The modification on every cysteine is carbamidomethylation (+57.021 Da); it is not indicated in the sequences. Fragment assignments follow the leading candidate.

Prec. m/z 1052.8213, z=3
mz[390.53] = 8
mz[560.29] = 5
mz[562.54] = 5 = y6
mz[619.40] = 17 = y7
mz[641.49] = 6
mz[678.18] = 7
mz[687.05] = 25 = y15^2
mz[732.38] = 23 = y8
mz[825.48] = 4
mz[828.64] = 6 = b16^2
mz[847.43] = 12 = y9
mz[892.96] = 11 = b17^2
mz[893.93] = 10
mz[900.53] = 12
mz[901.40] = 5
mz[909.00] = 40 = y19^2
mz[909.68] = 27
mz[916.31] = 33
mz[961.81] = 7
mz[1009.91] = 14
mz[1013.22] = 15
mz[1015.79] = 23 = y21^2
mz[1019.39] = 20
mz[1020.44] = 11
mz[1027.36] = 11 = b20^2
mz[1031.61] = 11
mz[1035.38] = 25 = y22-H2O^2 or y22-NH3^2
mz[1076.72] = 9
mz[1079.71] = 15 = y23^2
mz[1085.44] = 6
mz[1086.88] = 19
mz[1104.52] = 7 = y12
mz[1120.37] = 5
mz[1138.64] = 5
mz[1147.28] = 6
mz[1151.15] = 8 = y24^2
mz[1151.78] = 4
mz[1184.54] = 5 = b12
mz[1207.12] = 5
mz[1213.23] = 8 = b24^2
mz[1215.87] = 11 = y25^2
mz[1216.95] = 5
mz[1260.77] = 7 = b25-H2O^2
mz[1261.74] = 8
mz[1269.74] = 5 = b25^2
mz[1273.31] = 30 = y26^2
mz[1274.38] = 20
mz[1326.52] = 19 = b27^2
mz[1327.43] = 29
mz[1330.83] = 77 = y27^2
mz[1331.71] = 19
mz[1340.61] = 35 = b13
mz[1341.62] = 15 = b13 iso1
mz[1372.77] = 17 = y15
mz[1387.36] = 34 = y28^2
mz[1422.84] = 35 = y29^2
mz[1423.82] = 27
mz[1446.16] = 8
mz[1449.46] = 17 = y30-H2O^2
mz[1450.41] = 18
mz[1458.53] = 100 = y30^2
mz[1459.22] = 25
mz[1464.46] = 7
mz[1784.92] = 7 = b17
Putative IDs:
1. LQAALDDEE(+14.02)AGGRPAM(+15.99)EPGNGSLDLGGDSAGR [tentative]
2. LQAALDDE(+14.02)EAGGRPAM(+15.99)EPGNGSLDLGGDSAGR [doubtful]
3. LQAALDDEE(+14.02)AGGRP(+15.99)AMEPGNGSLDLGGDSAGR [doubtful]
Neutral mass: 3155.442 Da

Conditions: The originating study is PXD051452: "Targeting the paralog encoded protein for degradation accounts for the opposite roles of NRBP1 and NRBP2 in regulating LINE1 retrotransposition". Sample from Homo sapiens. Sample details: strain: MCF-7; material: cells; extract: immunoprecipitate, in-gel trypsin digest. The proteins were cleaved with trypsin. Low-resolution MS/MS; allow 0.5 m/z on fragment masses.